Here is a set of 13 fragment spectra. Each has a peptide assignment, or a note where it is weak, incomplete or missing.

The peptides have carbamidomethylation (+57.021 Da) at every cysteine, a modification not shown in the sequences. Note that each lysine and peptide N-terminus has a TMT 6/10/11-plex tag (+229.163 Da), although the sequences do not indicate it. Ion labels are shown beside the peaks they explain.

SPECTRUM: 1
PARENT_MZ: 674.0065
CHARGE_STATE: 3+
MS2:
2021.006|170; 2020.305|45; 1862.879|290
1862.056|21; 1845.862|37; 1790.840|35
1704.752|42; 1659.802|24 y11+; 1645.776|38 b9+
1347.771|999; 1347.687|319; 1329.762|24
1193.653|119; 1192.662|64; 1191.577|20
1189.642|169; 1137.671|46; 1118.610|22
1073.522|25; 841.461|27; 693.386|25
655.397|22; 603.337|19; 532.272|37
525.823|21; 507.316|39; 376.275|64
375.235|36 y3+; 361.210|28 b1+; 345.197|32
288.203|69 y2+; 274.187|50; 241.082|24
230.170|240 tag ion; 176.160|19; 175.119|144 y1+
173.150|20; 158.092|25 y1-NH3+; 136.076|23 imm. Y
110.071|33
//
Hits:
  MQSCYEKMESLR 90%
Mods: only the fixed ones; Elemental formula: C79[13C]8H144N20[15N]2O26S3; Precursor mass error: -0.8 ppm; From protein: Protein Niban 2 (NIBAN2, Q96TA1); Position in protein: 402-413; Order not shown by the fragments: Q2-E9

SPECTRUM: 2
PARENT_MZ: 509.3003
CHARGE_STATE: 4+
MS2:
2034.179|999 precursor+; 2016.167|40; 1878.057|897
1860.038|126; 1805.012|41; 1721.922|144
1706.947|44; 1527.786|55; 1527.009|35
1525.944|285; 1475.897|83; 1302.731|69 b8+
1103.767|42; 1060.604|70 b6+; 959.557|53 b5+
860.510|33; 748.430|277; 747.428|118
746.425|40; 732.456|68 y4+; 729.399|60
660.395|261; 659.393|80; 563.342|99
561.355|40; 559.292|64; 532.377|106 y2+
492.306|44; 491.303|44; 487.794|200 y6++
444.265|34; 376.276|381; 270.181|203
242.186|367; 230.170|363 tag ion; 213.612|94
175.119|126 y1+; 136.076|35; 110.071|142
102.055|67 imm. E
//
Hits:
  KGGEETLEAEKR 85%
Mods: only the fixed ones; Elemental formula: C79[13C]12H155N20[15N]3O28; Precursor mass error: -0.2 ppm; Order not shown by the fragments: K1-E5, L7-E8, A9-E10

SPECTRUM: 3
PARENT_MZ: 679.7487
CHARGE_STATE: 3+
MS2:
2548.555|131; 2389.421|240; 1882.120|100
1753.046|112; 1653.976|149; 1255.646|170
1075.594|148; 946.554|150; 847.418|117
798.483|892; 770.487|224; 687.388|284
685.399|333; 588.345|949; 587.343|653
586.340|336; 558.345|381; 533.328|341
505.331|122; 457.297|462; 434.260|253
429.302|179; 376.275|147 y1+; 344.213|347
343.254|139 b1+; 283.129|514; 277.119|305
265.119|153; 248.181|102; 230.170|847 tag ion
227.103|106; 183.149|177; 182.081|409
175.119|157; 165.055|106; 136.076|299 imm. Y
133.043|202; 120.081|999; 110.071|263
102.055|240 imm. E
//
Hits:
  LKWIQEYLEK 60%

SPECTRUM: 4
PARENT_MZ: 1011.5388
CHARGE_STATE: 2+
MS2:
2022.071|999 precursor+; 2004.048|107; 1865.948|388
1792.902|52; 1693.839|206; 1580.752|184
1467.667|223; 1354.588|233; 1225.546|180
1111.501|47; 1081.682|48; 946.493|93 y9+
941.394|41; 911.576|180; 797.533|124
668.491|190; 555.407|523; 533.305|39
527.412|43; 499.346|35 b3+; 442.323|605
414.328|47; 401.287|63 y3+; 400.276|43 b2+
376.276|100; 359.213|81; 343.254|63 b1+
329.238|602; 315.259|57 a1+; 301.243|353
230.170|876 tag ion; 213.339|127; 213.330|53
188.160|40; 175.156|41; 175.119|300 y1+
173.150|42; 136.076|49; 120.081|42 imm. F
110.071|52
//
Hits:
  IGVSFIDDGSNATDLLR 90%
Mods: only the fixed ones; Elemental formula: C85[13C]4H145N22[15N]O30; Precursor mass error: -0.1 ppm; From protein: RNA-binding protein 45 (RBM45, Q8IUH3); Position in protein: 317-333; Order not shown by the fragments: S4-D8, G9-D14

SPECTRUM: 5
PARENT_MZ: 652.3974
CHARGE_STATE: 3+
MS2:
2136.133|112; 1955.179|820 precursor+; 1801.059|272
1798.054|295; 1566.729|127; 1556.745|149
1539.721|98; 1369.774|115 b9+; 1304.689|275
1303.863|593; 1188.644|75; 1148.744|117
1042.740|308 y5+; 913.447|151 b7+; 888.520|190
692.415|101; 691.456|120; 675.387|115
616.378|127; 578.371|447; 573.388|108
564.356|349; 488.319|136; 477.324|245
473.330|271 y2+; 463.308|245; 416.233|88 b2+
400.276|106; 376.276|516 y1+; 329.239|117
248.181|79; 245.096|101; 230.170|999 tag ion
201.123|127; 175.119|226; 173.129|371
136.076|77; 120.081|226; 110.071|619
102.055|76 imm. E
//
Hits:
  GEGPEVDVKLPK 90%
Mods: only the fixed ones; Elemental formula: C80[13C]12H154N17[15N]3O25; Precursor mass error: -0.2 ppm; From protein: Neuroblast differentiation-associated protein AHNAK (AHNAK, Q09666); Position in protein: 1397-1408; Order not shown by the fragments: G1-E2, G3-D7, V8-K9

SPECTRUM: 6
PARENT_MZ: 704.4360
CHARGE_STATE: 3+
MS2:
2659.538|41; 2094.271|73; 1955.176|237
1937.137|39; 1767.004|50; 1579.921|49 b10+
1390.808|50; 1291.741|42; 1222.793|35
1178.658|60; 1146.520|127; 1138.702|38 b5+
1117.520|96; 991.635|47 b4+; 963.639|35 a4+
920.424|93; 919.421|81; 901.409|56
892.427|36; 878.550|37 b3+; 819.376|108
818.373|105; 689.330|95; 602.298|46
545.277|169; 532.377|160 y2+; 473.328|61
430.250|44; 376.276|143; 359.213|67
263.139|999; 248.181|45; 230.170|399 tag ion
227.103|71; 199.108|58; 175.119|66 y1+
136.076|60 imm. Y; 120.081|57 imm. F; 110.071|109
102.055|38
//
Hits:
  YKQIFLGGVDKR 90%
Mods: only the fixed ones; Elemental formula: C90[13C]12H166N21[15N]3O23; Precursor mass error: -0.5 ppm; From protein: ADP/ATP translocase 2 (SLC25A5, P05141); Position in protein: 95-106; Order not shown by the fragments: Y1-Q3, L6-D10

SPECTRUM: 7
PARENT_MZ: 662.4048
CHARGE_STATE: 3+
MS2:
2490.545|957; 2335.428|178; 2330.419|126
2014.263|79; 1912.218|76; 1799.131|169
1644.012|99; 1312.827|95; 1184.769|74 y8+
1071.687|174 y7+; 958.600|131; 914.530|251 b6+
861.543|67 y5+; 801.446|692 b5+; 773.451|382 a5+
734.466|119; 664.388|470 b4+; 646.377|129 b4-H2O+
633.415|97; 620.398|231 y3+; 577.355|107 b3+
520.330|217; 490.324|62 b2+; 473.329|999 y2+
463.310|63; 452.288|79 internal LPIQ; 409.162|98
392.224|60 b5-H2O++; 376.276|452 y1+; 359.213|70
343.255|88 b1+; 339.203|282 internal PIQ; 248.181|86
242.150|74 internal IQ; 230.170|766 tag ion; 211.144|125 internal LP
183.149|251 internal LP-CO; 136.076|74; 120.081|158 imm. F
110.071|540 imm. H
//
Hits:
  LFSSHLPIQLFPK 99%
Mods: only the fixed ones; Elemental formula: C91[13C]8H155N19[15N]2O21; Precursor mass error: +0.5 ppm; From protein: Sulfotransferase 2A1 (SULT2A1, Q06520); Position in protein: 95-107; Order not shown by the fragments: P7-I8, Q9-L10

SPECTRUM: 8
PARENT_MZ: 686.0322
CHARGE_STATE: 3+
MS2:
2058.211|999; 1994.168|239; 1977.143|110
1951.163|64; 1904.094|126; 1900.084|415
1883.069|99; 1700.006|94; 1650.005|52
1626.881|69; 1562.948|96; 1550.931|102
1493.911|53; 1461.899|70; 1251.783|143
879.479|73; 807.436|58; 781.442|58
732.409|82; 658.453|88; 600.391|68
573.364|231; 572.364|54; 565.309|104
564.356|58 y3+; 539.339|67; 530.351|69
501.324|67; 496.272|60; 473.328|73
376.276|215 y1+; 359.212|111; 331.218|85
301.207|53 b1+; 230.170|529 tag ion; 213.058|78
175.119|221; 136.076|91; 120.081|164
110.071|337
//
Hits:
  ALGSGMAVDCSTLTSK 60%

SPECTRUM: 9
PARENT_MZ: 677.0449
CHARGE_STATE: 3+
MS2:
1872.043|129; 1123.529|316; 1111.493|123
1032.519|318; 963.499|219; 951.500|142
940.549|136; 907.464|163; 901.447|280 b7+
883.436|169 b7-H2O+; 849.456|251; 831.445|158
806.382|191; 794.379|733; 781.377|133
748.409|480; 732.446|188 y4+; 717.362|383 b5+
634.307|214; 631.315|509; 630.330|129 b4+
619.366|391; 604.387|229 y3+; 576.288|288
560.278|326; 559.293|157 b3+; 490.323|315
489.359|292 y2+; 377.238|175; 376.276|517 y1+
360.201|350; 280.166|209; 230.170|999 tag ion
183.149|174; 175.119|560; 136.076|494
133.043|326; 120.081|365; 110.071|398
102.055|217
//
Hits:
  DVDASPSPLSVQDLK 99%
Mods: only the fixed ones; Elemental formula: C83[13C]8H151N19[15N]2O30; Precursor mass error: -0.8 ppm; From protein: SURP and G-patch domain-containing protein 1 (SUGP1, Q8IWZ8); Position in protein: 405-419; Order not shown by the fragments: D1-D3, P6-S7, P8-V11

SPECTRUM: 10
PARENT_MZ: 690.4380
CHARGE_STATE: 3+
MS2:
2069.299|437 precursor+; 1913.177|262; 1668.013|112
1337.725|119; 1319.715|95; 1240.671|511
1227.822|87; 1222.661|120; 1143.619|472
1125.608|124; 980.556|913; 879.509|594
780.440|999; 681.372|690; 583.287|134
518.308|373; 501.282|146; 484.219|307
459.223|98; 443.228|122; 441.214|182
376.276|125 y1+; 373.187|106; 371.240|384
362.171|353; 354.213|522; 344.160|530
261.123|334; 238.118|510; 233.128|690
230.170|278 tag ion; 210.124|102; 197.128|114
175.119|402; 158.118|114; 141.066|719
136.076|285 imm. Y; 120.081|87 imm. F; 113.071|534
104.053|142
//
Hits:
  FDTIYQILLKK 60%

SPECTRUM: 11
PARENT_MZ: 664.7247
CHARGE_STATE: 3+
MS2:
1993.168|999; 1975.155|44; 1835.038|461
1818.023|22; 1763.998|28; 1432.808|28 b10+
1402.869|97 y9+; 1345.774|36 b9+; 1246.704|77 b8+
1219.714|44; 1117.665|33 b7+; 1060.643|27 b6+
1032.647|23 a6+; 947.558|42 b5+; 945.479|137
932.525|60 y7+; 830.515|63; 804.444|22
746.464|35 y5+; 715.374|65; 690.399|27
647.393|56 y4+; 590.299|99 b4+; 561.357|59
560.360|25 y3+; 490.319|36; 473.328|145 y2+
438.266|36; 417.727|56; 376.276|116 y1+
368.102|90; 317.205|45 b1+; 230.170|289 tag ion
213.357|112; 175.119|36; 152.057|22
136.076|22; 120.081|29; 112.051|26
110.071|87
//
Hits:
  SSADKIGEVSSPK 99%
Mods: only the fixed ones; Elemental formula: C78[13C]12H153N18[15N]3O28; Precursor mass error: +0.8 ppm; From protein: Replication factor C subunit 1 (RFC1, P35251); Position in protein: 302-314; Order not shown by the fragments: S2-D4

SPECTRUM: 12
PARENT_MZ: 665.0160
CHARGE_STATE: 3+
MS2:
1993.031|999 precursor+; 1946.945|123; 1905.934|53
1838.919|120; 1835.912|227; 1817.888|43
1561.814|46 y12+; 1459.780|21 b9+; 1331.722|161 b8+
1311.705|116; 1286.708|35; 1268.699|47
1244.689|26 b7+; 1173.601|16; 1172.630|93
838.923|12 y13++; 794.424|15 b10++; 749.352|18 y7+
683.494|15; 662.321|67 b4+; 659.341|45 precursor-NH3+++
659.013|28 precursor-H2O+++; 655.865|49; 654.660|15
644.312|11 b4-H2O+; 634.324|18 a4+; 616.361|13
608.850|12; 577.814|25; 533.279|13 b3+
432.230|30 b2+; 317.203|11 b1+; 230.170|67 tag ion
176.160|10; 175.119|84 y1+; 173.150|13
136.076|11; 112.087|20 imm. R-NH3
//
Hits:
  SDTEPQKSQQSSGR 99%
Mods: only the fixed ones; Elemental formula: C75[13C]8H139N23[15N]2O31; Precursor mass error: -0.8 ppm; From protein: EH domain-binding protein 1 (EHBP1, Q8NDI1); Position in protein: 649-662; Order not shown by the fragments: P5-K7, S11-G13

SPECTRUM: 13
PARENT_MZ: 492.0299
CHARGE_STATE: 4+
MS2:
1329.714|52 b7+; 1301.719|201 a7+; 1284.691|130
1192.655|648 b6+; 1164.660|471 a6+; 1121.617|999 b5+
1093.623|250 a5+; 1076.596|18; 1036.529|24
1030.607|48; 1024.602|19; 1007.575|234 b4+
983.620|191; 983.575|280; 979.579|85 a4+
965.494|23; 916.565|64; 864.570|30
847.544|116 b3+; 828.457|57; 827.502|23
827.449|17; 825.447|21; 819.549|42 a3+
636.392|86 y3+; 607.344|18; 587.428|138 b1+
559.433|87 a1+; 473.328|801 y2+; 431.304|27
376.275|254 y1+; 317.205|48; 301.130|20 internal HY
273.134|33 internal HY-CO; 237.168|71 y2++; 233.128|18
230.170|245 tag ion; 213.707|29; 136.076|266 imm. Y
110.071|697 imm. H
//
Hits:
  KPYCNAHYPK 99%
Mods: only the fixed ones; Elemental formula: C82[13C]12H144N19[15N]3O21S; Precursor mass error: -0.3 ppm; Order not shown by the fragments: P2-Y3

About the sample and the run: Sample: Homo sapiens. Protease for the digest: trypsin. These spectra were measured on Q Exactive HF-X. The software merged each recognised isotope cluster into one peak at charge 1.